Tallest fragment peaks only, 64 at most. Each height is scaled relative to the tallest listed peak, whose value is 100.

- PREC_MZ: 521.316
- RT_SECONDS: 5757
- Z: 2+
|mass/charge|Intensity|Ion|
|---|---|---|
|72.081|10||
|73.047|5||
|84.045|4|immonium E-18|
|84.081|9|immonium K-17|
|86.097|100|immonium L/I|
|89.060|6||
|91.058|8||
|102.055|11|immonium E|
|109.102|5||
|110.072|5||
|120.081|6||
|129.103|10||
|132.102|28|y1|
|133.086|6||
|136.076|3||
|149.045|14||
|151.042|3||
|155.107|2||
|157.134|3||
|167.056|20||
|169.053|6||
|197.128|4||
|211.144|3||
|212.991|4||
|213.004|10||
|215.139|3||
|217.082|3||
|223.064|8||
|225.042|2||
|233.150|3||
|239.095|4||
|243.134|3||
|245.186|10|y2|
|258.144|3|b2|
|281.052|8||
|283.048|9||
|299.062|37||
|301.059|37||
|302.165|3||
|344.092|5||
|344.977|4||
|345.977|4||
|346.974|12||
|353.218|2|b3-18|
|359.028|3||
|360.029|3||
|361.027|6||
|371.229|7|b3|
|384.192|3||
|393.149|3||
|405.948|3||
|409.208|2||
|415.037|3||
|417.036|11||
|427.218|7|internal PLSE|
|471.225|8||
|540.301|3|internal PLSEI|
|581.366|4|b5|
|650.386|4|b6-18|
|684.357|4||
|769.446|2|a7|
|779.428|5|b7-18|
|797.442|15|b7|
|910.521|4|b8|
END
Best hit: KEIPLSEIL (prob. 99%)
Modified residues: none | Molecular formula: C48H84N10O15 | Monoisotopic mass: 1040.6118 Da | Share of listed intensity explained: 40% | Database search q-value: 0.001 | Measured neutral mass: 1040.617 Da | Order not fixed by the main ion series: K1-E2, P4-L5, S6-E7

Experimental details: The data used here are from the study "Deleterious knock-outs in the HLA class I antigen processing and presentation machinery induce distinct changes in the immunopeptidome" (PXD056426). Organism of origin: Homo sapiens. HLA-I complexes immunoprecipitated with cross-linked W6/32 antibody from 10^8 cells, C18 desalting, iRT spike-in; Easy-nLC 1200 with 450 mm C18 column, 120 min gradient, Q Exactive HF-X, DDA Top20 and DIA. Experimental condition: strain: HAP1; material: cultured cells; extract: HLA class I immunopeptides (W6/32 immunoprecipitation). Enzyme field: none; sample not digested. Fragment ions were generated by HCD.